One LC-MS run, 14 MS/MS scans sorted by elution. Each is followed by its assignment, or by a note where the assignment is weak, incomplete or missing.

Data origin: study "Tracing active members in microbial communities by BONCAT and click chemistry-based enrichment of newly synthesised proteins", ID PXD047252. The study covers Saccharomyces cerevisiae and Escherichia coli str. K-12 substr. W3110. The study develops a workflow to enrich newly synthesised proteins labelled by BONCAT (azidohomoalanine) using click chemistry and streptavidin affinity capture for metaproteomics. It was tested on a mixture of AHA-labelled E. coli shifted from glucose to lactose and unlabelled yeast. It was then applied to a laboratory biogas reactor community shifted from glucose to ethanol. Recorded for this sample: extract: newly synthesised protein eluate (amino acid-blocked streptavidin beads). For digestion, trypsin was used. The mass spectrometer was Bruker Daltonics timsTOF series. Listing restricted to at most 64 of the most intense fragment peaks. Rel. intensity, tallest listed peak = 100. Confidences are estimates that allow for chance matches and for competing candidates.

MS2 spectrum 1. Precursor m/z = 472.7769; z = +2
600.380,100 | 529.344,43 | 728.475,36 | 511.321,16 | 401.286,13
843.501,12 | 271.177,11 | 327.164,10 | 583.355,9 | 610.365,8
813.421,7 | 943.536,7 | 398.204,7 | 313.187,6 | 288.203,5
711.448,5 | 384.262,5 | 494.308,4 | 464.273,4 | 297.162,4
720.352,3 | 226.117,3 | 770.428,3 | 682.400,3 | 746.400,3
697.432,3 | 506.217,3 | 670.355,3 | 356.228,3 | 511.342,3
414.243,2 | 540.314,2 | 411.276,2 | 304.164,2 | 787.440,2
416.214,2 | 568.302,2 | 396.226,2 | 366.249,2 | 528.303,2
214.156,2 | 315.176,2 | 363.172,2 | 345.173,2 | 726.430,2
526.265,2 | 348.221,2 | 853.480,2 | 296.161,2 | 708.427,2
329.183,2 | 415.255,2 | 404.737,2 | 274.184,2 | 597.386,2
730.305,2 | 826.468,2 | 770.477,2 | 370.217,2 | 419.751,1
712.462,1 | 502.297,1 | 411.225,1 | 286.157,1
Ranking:
- TDKAQLLR: high
Intensity explained: 70%; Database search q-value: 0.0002; From protein: S-adenosylmethionine synthase (metK, P0A819); Residues: 371-378; Order not fixed by the main ion series: none
Ions assigned: [(288.203, "y2"), (401.286, "y3"), (529.344, "y4"), (600.380, "y5"), (728.475, "y6"), (843.501, "y7"), (345.173, "b3"), (416.214, "b4"), (329.183, "b6²⁺"), (770.428, "b7"), (271.177, "y2-NH3"), (384.262, "y3-NH3"), (583.355, "y5-NH3"), (711.448, "y6-NH3"), (356.228, "y6-NH3²⁺"), (826.468, "y7-NH3"), (327.164, "b3-H2O"), (398.204, "b4-H2O"), (526.265, "b5-H2O"), (464.273, "precursor-NH3²⁺"), (313.187, "AQL internal")]

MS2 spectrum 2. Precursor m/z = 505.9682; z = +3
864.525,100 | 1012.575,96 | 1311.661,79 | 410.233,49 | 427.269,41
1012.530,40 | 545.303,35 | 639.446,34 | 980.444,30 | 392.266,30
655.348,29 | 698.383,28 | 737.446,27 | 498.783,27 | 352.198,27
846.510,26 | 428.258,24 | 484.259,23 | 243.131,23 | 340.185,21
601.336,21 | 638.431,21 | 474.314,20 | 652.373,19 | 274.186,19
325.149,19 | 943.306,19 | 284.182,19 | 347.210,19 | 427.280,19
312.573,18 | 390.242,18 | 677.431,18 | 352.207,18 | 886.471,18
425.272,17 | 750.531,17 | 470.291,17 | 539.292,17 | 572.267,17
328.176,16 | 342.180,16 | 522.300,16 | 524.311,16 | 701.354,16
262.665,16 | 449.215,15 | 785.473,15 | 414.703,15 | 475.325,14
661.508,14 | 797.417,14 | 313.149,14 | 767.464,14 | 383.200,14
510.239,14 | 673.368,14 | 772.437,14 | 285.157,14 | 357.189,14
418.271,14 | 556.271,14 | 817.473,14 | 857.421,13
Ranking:
- LKANPQPELLKHK: fairly high
Intensity explained: 21%; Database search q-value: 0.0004; From protein: Aspartate carbamoyltransferase catalytic subunit (pyrB, P0A788); Residues: 31-43; Order not fixed by the main ion series: L1-N4, L9-K13
Ions assigned: [(638.431, "y5"), (767.464, "y6"), (864.525, "y7"), (427.269, "b4"), (524.311, "b5"), (262.665, "b5²⁺"), (652.373, "b6"), (846.510, "y7-H2O"), (410.233, "b4-NH3"), (340.185, "PEL internal")]

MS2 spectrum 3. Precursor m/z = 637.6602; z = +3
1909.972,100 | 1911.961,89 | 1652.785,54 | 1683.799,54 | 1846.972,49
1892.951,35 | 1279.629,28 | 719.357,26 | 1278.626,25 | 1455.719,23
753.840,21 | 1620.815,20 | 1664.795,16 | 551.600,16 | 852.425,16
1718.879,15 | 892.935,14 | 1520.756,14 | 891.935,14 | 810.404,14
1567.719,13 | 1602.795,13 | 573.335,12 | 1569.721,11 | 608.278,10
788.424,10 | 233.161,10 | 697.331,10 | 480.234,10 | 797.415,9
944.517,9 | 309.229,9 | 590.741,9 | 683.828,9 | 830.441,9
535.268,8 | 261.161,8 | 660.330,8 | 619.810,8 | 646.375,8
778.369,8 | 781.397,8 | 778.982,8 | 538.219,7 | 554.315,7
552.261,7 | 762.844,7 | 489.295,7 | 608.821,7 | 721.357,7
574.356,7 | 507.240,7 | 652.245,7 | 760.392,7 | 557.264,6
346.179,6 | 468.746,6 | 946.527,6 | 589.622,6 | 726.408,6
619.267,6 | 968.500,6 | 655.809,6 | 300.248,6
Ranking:
- KVVM(+15.99)TGPSKDNTPM(+15.99)FVK: fairly high
Intensity explained: 21%; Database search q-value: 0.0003; From protein: Glyceraldehyde-3-phosphate dehydrogenase A (gapA, P0A9B4); Residues: 116-132; Order not fixed by the main ion series: V3-M4, T5-G6, P7-K9, N11-K17
Ions assigned: [(852.425, "y7"), (1279.629, "y11"), (719.357, "y13²⁺"), (1683.799, "y15"), (891.935, "y16²⁺"), (944.517, "b9"), (573.335, "y5-CH4SO"), (721.357, "y6-NH3"), (788.424, "y7-CH4SO"), (1567.719, "y14-NH3"), (1718.879, "y16-CH4SO"), (309.229, "b3-H2O")]

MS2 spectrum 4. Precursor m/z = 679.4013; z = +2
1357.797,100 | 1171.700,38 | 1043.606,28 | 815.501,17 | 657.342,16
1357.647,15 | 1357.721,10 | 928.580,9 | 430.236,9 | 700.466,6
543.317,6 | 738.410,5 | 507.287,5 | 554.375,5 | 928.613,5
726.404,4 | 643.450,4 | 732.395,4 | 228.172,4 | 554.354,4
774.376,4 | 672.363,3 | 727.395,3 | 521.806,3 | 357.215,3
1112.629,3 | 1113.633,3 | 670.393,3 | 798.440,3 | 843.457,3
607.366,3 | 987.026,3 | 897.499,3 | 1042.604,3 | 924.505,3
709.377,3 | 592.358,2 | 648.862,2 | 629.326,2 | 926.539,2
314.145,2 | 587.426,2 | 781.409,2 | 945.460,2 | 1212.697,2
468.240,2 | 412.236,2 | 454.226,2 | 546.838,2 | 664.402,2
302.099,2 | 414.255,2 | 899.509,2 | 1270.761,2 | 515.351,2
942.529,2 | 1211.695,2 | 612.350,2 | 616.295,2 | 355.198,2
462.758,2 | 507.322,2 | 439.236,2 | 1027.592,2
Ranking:
- SVKDLDGKVVAVK: high
Intensity explained: 63%; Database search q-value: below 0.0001; From protein: Glutamine-binding periplasmic protein (glnH, P0AEQ5); Residues: 125-137; Order not fixed by the main ion series: V10-A11
Ions assigned: [(515.351, "y5"), (643.450, "y6"), (700.466, "y7"), (815.501, "y8"), (928.580, "y9"), (1043.606, "y10"), (1171.700, "y11"), (1270.761, "y12"), (430.236, "b4"), (543.317, "b5"), (843.457, "b8"), (942.529, "b9"), (1112.629, "b11"), (1211.695, "b12"), (228.172, "y2-H2O"), (924.505, "b9-H2O"), (462.758, "b9-H2O²⁺"), (670.393, "precursor-H2O²⁺"), (1357.797, "precursor"), (357.215, "KDL internal"), (1113.633, "b11 isotope"), (1212.697, "b12 isotope")]

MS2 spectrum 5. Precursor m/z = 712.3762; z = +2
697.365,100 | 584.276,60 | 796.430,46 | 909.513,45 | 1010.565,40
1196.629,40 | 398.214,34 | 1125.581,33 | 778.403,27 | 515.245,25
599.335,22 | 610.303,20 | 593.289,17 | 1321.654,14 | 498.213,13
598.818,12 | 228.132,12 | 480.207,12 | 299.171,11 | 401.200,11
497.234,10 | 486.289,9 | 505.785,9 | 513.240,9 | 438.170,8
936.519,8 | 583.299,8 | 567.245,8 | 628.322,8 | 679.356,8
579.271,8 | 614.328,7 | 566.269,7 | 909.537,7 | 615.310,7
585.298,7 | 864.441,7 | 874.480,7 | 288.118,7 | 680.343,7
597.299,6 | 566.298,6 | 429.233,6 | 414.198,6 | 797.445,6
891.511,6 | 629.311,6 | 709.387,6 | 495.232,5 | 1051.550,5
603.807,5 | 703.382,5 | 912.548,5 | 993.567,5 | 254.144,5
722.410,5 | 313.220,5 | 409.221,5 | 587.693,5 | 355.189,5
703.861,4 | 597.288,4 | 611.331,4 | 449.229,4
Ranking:
- LNADTLVIADHNK: high
Intensity explained: 69%; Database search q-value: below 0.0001; From protein: Phenylalanine--tRNA ligase beta subunit (pheT, Q8XE32); Residues: 297-309; Order not fixed by the main ion series: L1-N2, H11-K13
Ions assigned: [(398.214, "y3"), (513.240, "y4"), (584.276, "y5"), (697.365, "y6"), (796.430, "y7"), (909.513, "y8"), (1010.565, "y9"), (505.785, "y9²⁺"), (1125.581, "y10"), (1196.629, "y11"), (598.818, "y11²⁺"), (228.132, "b2"), (299.171, "b3"), (414.198, "b4"), (515.245, "b5"), (628.322, "b6"), (495.232, "y4-H2O"), (566.269, "y5-H2O"), (567.245, "y5-NH3"), (679.356, "y6-H2O"), (680.343, "y6-NH3"), (891.511, "y8-H2O"), (497.234, "b5-H2O"), (498.213, "b5-NH3"), (709.387, "b7-H2O"), (703.382, "precursor-H2O²⁺"), (703.861, "precursor-NH3²⁺"), (288.118, "ADT internal"), (401.200, "ADTL internal"), (429.233, "DTLV internal"), (438.170, "ADHN internal")]

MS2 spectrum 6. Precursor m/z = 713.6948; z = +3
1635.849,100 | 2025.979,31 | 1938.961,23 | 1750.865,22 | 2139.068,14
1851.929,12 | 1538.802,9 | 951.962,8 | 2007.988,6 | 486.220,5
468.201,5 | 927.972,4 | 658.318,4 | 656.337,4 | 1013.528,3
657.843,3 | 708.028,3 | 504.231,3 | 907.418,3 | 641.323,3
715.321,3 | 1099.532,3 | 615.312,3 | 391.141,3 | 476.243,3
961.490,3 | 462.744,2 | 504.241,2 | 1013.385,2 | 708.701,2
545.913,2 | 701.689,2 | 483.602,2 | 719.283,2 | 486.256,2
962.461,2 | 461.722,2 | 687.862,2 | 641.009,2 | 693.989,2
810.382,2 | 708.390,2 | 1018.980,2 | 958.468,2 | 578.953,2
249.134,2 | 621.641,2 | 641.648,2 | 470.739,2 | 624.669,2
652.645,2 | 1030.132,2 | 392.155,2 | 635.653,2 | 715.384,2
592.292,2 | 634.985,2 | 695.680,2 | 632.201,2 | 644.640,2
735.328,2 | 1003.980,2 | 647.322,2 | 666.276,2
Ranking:
- LSSTDPNLQNIPVRNEEGR: fairly high
Intensity explained: 67%; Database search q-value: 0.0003; From protein: DNA polymerase I (polA, P00582); Residues: 669-687; Order not fixed by the main ion series: Q9-R19
Ions assigned: [(656.337, "y11²⁺"), (1538.802, "y13"), (1635.849, "y14"), (1750.865, "y15"), (1851.929, "y16"), (1938.961, "y17"), (2025.979, "y18"), (504.231, "b5"), (715.321, "b7"), (2007.988, "y18-H2O"), (486.220, "b5-H2O"), (708.028, "precursor-NH3³⁺"), (2139.068, "precursor"), (391.141, "SSTD internal")]

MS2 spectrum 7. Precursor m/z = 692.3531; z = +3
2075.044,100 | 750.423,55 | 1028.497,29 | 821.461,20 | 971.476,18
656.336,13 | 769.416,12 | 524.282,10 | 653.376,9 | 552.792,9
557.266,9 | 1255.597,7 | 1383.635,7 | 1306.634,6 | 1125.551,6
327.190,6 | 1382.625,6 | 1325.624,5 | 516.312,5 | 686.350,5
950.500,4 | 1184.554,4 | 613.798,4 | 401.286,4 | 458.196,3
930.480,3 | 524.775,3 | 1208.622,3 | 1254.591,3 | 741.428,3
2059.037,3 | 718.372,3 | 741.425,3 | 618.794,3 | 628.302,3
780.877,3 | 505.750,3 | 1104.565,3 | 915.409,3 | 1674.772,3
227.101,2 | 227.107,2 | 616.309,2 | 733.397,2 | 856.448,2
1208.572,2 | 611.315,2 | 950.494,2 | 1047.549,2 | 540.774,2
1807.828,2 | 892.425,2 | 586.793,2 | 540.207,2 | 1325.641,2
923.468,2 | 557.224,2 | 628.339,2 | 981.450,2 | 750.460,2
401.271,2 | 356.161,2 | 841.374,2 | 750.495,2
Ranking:
- VERGDVISDGPEAPHDILR: high
Intensity explained: 78%; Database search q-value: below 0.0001; From protein: DNA-directed RNA polymerase subunit beta' (rpoC, P0A8T8); Residues: 1204-1222; Order not fixed by the main ion series: V1-D5, I17-R19
Ions assigned: [(401.286, "y3"), (516.312, "y4"), (653.376, "y5"), (327.190, "y5²⁺"), (750.423, "y6"), (821.461, "y7"), (950.500, "y8"), (1047.549, "y9"), (524.282, "y9²⁺"), (552.792, "y10²⁺"), (1306.634, "y12"), (557.266, "b5"), (656.336, "b6"), (769.416, "b7"), (856.448, "b8"), (971.476, "b9"), (1028.497, "b10"), (1125.551, "b11"), (1254.591, "b12"), (1674.772, "b16"), (733.397, "y6-NH3"), (505.750, "b10-H2O²⁺"), (618.794, "b12-H2O²⁺"), (628.339, "a6"), (741.425, "a7"), (686.350, "precursor-H2O³⁺"), (2075.044, "precursor"), (227.101, "PE internal"), (458.196, "ERGD internal")]

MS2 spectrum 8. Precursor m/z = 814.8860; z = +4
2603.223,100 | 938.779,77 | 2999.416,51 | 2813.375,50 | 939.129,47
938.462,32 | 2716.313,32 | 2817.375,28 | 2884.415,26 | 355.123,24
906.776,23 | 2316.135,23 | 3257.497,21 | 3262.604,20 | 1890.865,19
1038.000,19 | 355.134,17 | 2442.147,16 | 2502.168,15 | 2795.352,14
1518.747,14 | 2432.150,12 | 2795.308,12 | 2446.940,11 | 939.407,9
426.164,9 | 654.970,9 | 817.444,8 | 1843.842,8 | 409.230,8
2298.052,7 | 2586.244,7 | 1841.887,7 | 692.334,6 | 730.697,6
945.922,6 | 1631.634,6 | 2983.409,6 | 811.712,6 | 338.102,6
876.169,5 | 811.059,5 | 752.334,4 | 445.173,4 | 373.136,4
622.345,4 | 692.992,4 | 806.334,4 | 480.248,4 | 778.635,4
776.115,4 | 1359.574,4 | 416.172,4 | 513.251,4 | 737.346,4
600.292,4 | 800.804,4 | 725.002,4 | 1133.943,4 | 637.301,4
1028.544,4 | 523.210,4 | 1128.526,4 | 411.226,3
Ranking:
- EQDAPITADQLLAPC(+57.02)DGERTEEGMRANIR: fairly high
Intensity explained: 52%; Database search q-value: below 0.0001; From protein: Malate synthase A (aceB, P08997); Residues: 395-423; Order not fixed by the main ion series: E1-Q2, Q10-L11, L12-A13, P14-D16, G17-E22, G23-R29
Ions assigned: [(817.444, "y7"), (409.230, "y7²⁺"), (1518.747, "y13"), (1890.865, "y16"), (945.922, "y16²⁺"), (1038.000, "y18²⁺"), (692.334, "y18³⁺"), (2316.135, "y20"), (811.059, "y21³⁺"), (2502.168, "y22"), (2603.223, "y23"), (2716.313, "y24"), (2813.375, "y25"), (938.462, "y25³⁺"), (2884.415, "y26"), (2999.416, "y27"), (373.136, "b3"), (2586.244, "y23-NH3"), (2795.352, "y25-H2O"), (355.123, "b3-H2O"), (426.164, "b4-H2O"), (523.210, "b5-H2O"), (737.346, "b7-H2O")]

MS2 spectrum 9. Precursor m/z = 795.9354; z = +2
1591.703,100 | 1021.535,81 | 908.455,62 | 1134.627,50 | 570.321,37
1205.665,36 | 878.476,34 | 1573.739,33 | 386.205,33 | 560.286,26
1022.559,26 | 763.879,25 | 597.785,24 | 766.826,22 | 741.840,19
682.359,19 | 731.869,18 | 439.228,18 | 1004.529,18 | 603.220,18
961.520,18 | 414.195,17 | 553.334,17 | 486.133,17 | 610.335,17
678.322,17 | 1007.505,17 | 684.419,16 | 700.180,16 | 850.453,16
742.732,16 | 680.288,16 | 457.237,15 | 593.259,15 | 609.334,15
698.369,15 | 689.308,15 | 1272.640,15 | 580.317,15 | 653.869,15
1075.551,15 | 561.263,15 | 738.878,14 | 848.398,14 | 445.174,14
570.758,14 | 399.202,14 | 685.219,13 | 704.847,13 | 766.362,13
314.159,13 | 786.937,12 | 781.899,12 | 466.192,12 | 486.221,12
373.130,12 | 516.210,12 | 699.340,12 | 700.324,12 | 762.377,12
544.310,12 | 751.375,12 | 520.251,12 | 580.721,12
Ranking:
- ASQVAILNANYIASR: fairly high
Intensity explained: 29%; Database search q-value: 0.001; From protein: Glycine dehydrogenase (decarboxylating) (gcvP, Q8XD33); Residues: 781-795; Order not fixed by the main ion series: A1-V4, N8-N10, Y11-R15
Ions assigned: [(609.334, "y5"), (908.455, "y8"), (1021.535, "y9"), (1134.627, "y10"), (1205.665, "y11"), (386.205, "b4"), (457.237, "b5"), (570.321, "b6"), (1004.529, "y9-NH3"), (439.228, "b5-H2O"), (786.937, "precursor-H2O²⁺")]

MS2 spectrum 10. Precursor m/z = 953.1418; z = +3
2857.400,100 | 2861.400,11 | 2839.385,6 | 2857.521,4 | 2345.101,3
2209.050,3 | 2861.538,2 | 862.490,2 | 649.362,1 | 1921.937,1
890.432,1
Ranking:
- AVVELHTADGTLIEAEAC(+57.02)DVGFREVR: low
Ions assigned: [(862.490, "y7"), (1921.937, "y17"), (2209.050, "y20"), (649.362, "b6"), (2857.400, "precursor")]

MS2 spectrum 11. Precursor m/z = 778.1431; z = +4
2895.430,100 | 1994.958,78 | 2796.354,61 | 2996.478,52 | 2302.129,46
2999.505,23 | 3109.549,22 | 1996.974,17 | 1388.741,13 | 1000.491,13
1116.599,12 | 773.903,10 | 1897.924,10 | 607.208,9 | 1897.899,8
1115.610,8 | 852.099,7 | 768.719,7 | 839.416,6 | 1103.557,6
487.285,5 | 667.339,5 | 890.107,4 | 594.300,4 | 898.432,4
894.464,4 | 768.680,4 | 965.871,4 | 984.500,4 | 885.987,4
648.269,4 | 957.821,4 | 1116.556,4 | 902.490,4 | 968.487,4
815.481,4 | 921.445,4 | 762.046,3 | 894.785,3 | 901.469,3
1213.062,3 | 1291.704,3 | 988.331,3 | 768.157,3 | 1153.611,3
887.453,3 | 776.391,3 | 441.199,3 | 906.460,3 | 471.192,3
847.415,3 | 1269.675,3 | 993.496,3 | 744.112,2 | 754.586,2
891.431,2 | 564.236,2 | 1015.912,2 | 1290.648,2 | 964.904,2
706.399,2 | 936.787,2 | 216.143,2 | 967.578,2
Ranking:
- LTVDELHPPIPGYEC(+57.02)PPNHQLVEVVEK: fairly high
Intensity explained: 67%; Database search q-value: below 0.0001; From protein: Acetylornithine deacetylase (argE, Q8X742); Residues: 293-319; Order not fixed by the main ion series: E5-H7, P8-I10, E14-C15, P17-Q20, L21-K27
Ions assigned: [(815.481, "y7"), (1291.704, "y11"), (1388.741, "y12"), (839.416, "y14²⁺"), (1897.899, "y16"), (1994.958, "y17"), (2302.129, "y20"), (894.464, "y23³⁺"), (2796.354, "y24"), (2895.430, "y25"), (2996.478, "y26"), (1115.610, "b10"), (1269.675, "b12"), (887.453, "b8-H2O"), (984.500, "b9-H2O"), (1897.924, "b17-H2O"), (773.903, "precursor-NH3⁴⁺"), (3109.549, "precursor")]

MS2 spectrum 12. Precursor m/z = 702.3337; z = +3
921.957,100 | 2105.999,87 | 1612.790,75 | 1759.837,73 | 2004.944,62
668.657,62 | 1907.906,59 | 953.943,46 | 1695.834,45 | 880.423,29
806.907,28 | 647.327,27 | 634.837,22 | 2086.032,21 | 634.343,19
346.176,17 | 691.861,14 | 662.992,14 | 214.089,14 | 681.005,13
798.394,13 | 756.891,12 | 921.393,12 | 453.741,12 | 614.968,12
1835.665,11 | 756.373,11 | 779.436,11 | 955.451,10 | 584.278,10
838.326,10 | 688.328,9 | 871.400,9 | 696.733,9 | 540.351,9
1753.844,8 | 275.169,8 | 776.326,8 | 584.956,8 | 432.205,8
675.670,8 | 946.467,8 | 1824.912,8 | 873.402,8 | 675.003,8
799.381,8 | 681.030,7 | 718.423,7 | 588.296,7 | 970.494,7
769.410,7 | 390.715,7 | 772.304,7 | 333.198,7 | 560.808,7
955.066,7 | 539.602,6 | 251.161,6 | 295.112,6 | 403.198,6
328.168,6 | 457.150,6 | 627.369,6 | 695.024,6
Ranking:
- TPFM(+15.99)TEDFLLDTEFARR: high
Intensity explained: 50%; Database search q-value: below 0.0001; From protein: Uronate isomerase (uxaC, Q8XAI7); Residues: 2-18; Order not fixed by the main ion series: L9-E13, F14-R17
Ions assigned: [(275.169, "y4²⁺"), (560.808, "y9²⁺"), (634.343, "y10²⁺"), (691.861, "y11²⁺"), (756.373, "y12²⁺"), (1612.790, "y13"), (806.907, "y13²⁺"), (1759.837, "y14"), (880.423, "y14²⁺"), (953.943, "y15²⁺"), (668.657, "y16³⁺"), (346.176, "b3"), (838.326, "b7"), (798.394, "y13-NH3²⁺"), (1695.834, "y14-CH4SO"), (871.400, "y14-H2O²⁺"), (921.957, "y15-CH4SO²⁺"), (328.168, "b3-H2O"), (921.393, "b8-CH4SO"), (681.005, "precursor-CH4SO³⁺")]

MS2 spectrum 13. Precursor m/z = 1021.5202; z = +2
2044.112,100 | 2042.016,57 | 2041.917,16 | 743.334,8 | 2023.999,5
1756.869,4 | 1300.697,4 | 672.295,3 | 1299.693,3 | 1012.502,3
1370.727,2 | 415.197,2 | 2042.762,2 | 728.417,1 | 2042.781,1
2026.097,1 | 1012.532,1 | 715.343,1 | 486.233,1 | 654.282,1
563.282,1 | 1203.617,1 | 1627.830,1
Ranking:
- WVEAGEAPADINLLGEMVK: fairly high
Intensity explained: 41%; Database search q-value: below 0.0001; From protein: Uronate isomerase (uxaC, Q8XAI7); Residues: 436-454; Order not fixed by the main ion series: W1-V2, G5-E6, P8-L14, G15-K19
Ions assigned: [(563.282, "y5"), (1299.693, "y12"), (1370.727, "y13"), (1627.830, "y16"), (1756.869, "y17"), (415.197, "b3"), (486.233, "b4"), (672.295, "b6"), (743.334, "b7"), (654.282, "b6-H2O"), (715.343, "a7"), (1012.502, "precursor-H2O²⁺"), (2042.016, "precursor"), (1300.697, "y12 isotope")]

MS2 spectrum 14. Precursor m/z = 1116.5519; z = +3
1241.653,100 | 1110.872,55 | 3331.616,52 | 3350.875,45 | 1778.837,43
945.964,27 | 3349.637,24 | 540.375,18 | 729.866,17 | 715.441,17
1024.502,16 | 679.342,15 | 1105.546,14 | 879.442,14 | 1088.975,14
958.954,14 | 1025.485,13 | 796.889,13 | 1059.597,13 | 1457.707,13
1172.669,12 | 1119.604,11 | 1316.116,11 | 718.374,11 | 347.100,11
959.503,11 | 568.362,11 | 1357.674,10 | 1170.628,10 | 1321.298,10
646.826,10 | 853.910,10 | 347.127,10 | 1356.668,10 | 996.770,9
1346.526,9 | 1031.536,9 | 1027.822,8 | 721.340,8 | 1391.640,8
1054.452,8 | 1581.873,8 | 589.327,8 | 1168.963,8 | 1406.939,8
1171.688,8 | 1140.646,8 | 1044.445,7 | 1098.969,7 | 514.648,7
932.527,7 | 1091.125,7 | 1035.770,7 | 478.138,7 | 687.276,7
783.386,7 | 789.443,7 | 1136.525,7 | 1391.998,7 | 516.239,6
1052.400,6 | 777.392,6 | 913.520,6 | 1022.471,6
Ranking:
- LLLDLFNTQIEMC(+57.02)DALTDPNAQLEELATR: fairly high
Intensity explained: 37%; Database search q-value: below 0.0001; From protein: D-cysteine desulfhydrase (dcyD, Q8XBC7); Residues: 117-145; Order not fixed by the main ion series: L1-L5, N7-I10, E11-M12, C13-L16, P19-A21, Q22-L23, E25-R29
Ions assigned: [(589.327, "y5"), (718.374, "y6"), (959.503, "y8"), (1241.653, "y11"), (1356.668, "y12"), (1457.707, "y13"), (958.954, "y17²⁺"), (1088.975, "y19²⁺"), (568.362, "b5"), (715.441, "b6"), (1171.688, "b10"), (777.392, "y14-NH3²⁺"), (1136.525, "y20-H2O²⁺"), (913.520, "b8-NH3"), (540.375, "a5"), (1110.872, "precursor-NH3³⁺"), (347.100, "C(+57.02)DA internal"), (478.138, "MC(+57.02)DA internal"), (1357.674, "y12 isotope")]